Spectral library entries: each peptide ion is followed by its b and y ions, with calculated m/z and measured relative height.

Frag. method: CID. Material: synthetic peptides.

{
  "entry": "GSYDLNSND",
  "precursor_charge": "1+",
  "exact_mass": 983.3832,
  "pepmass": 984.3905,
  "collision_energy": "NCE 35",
  "mz": [851.35,737.31,650.28,536.24,449.16,677.27,840.34,562.25,423.15,927.37,308.12],
  "intensity": [100,87,76,61,50,43,40,34,11,5,1],
  "assignment": ["b8","b7","b6","b5","y4","y6","y7","y5","b4","y8","b3"]
}

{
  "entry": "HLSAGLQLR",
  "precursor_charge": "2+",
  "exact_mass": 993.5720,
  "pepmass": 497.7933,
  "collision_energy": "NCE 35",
  "mz": [744.44,251.15,857.52,657.40,586.37,290.17,338.18,233.62,409.22,416.26,820.47,466.24,529.35,579.32,707.38],
  "intensity": [100,44,17,12,6,5,3,2,2,2,2,1,1,1,1],
  "assignment": ["y7","b2","y8","y6","y5","b6^2+","b3","b5^2+","b4","y3","b8","b5","y4","b6","b7"]
}

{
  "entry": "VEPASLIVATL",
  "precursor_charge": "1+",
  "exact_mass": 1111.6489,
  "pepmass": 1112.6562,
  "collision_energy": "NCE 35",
  "mz": [880.51,981.56,809.48,710.41,884.55,597.32,484.24,716.46,516.34,1013.59],
  "intensity": [100,85,61,35,34,7,2,2,1,1],
  "assignment": ["b9","b10","b8","b7","y9","b6","b5","y7","y5","y10"]
}

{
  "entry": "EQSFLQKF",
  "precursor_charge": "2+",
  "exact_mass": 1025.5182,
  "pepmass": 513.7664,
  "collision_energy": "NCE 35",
  "mz": [861.45,166.09,431.23,422.24,733.35,294.18,535.32,769.42,492.21,258.11,345.14,682.39],
  "intensity": [100,35,26,18,18,10,8,5,4,2,1,1],
  "assignment": ["b7","y1","b7^2+","y3","b6","y2","y4","y6","b4","b2","b3","y5"]
}

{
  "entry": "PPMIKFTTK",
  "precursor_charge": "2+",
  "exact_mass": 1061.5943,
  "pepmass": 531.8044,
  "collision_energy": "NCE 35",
  "mz": [483.28,965.55,868.50,737.46,434.75,624.37,916.50,439.24,496.28,567.33,815.45,458.75,248.16,326.15,349.21,714.40,195.11],
  "intensity": [100,16,9,8,7,7,7,5,5,4,4,3,2,2,2,2,1],
  "assignment": ["y8^2+","y8","y7","y6","y7^2+","y5","b8","b4","y4","b5","b7","b8^2+","y2","b3","y3","b6","b2"]
}

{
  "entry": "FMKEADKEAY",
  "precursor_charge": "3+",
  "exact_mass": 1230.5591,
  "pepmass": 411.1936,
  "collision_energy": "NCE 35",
  "mz": [477.23,525.75,542.75,182.08,625.28,279.12,510.26,304.15,361.66,490.23,253.12,268.63,536.25,607.29,825.36,204.11,348.66,696.32,722.32,313.15,425.71],
  "intensity": [100,91,77,33,12,10,10,9,7,7,4,4,4,4,4,3,3,3,3,2,2],
  "assignment": ["y8^2+","b9^2+","y9^2+","y1","y5","b2","y4","b5^2+","b6^2+","b8^2+","y2","b4^2+","b4","b5","y7","b3^2+","y6^2+","y6","b6","y5^2+","b7^2+"]
}

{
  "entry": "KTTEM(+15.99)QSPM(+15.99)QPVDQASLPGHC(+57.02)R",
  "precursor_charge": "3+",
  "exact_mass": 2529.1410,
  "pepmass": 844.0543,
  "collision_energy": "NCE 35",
  "mz": [826.40,822.37,626.28,817.36,668.82,897.44,952.94,1194.51,1140.52,739.37,753.33,898.41,735.33,1025.49,1336.64,513.25,1066.45,854.90,1035.96,1201.53,460.24,529.23,570.76,896.40,313.65,695.82,1098.51,1505.66,335.15,472.21,533.73,597.76,607.28,646.29,732.85,806.37,852.88,1001.47,1100.48,1239.59,1390.63,413.70,620.30,1029.98],
  "intensity": [100,74,58,28,15,12,10,10,9,8,8,8,7,7,7,6,6,5,5,5,4,4,4,4,3,3,3,3,2,2,2,2,2,2,2,2,2,2,2,2,2,1,1,1],
  "assignment": ["y7","b7","y5","b14^2+","y12^2+","y8","b17^2+","b10","y10","y6","b13^2+","y16^2+","b6","y9","y12","y9^2+","b9","y15^2+","y18^2+","y21^2+","b4","y4","y10^2+","b16^2+","y5^2+","b12^2+","b20^2+","b13","y2","y3","b9^2+","b10^2+","b5","b11^2+","y13^2+","y14^2+","b15^2+","b18^2+","y19^2+","y11","b12","y7^2+","y11^2+","b19^2+"]
}

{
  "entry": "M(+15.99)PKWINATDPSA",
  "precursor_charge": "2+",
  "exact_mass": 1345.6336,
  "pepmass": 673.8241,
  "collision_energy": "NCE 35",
  "mz": [1073.51,274.14,629.30,958.48,389.17,585.78,786.40,561.25,857.43,490.21,788.38,974.46,373.19,537.26,429.22,559.27,479.74,245.10,1199.61],
  "intensity": [100,91,27,24,19,14,10,9,8,6,5,5,4,4,3,3,2,1,1],
  "assignment": ["b9","y3","b11^2+","b8","y4","b10^2+","b6","y6","b7","y5","y8","y9","b3","b9^2+","b7^2+","b4","b8^2+","b2","y11"]
}

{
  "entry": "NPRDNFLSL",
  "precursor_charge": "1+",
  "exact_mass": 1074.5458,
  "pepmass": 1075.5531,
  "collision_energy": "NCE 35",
  "mz": [864.46,944.46,483.23,961.51,857.43,597.27,368.20,744.34,708.36],
  "intensity": [100,37,31,30,16,7,6,6,1],
  "assignment": ["y7","b8","b4","y8","b7","b5","b3","b6","y6"]
}